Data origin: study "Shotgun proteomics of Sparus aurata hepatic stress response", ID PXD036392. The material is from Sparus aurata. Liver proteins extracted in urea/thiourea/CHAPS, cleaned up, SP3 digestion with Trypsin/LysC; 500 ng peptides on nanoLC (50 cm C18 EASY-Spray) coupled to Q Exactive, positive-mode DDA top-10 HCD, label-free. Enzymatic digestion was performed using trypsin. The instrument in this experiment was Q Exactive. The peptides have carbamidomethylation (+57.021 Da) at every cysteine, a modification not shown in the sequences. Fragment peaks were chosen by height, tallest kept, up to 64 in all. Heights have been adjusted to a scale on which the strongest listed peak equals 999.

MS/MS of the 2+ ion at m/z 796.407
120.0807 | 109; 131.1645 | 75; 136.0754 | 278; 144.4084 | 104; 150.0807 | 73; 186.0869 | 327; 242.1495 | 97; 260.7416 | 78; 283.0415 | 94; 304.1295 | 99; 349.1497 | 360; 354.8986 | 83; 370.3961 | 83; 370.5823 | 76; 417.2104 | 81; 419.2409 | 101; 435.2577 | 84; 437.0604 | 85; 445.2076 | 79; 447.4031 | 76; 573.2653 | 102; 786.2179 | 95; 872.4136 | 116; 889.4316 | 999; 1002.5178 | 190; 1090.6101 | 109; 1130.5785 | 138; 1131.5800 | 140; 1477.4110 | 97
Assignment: ANYLQLPVNCPFR (99%)
PTMs: only the fixed ones
Elemental formula: C72H110N20O19S
Bonds covered: 6 of 12
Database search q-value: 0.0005
Protein: Catalase (CAT, A0A671V6X8)
Position in protein: 357-369
Neutral mass: 1590.799 Da
Termini: one end was not made by the enzyme
Assigned peaks: 120.0807 F immonium, 136.0754 Y immonium, 186.0869 b2, 242.1495 LQ internal, 349.1497 b3, 419.2409 y3, 445.2076 b4-17, 573.2653 b5-17, 872.4136 y7-17, 889.4316 y7, 1002.5178 y8, 1130.5785 y9, 1131.5800 y9 M+1